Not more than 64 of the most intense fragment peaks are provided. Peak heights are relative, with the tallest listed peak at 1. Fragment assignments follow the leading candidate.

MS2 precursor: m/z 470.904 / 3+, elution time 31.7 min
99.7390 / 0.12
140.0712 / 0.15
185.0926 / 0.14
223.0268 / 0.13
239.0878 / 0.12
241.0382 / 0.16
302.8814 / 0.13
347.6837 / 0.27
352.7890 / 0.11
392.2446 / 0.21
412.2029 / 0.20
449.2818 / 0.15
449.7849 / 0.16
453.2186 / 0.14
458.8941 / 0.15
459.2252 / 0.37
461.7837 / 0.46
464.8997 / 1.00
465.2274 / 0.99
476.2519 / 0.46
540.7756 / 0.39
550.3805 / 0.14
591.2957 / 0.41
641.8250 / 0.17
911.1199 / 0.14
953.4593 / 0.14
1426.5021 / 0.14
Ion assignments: y5++ 347.6837, y6++ +E 412.2029, y7++ +K 476.2519, y8++ +E 540.7756, y9++ +T 591.2957, y10++ +T 641.8250, parent-H2O+++ 464.8997, parent-NH3+++ 465.2274
Call: QTTEKEAERYR
ID confidence: 0.99
Chemical formula: C58H95N19O22
Cleavages seen: 6 of 10
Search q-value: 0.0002
Measured neutral mass: 1409.690 Da

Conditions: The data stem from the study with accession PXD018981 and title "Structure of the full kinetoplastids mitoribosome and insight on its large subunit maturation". Species listed for the study: Leishmania tarentolae and Trypanosoma cruzi cruzi. Protein digestion was performed with trypsin. Measurements were performed with Q Exactive as the instrument.